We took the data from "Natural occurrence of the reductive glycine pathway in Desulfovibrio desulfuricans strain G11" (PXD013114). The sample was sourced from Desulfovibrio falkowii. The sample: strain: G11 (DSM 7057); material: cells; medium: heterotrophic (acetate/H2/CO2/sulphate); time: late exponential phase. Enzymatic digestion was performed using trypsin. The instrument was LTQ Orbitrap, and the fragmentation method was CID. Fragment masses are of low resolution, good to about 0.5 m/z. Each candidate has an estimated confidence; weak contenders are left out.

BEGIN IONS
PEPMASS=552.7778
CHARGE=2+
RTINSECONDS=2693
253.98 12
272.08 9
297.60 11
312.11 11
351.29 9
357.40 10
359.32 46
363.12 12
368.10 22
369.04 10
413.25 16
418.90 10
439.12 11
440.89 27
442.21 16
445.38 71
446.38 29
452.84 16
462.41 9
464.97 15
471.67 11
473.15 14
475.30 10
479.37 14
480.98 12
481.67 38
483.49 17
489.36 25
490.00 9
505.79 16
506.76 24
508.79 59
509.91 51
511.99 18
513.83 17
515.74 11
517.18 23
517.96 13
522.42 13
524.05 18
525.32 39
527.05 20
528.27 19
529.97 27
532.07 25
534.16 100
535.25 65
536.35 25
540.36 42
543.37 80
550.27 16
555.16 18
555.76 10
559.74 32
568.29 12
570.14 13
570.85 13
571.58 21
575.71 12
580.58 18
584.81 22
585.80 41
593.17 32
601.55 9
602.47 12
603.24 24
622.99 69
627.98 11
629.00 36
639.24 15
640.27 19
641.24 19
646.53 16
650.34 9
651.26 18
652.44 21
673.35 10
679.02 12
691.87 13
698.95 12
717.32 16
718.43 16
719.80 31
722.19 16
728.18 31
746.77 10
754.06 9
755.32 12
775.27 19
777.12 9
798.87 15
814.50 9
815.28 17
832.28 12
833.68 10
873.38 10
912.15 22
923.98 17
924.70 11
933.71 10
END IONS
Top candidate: EAEESLSALR, probability 99%
Modified residues: none | Calculated monoisotopic mass: 1103.5459 Da | Error: -4.4 ppm | Intensity explained: 5% | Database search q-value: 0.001 | Protein: HypC/HybG/HupF family hydrogenase formation chaperone (Defa_23430, A0ABQ0EB90) | Location: 61-70 | Taxon: Desulfovibrio falkowii | Residues the ladder does not order: E1-E4, L6-S7, A8-R10
What each peak is:
  312.11 b3-H2O
  359.32 y3
  559.74 y5
  646.53 y6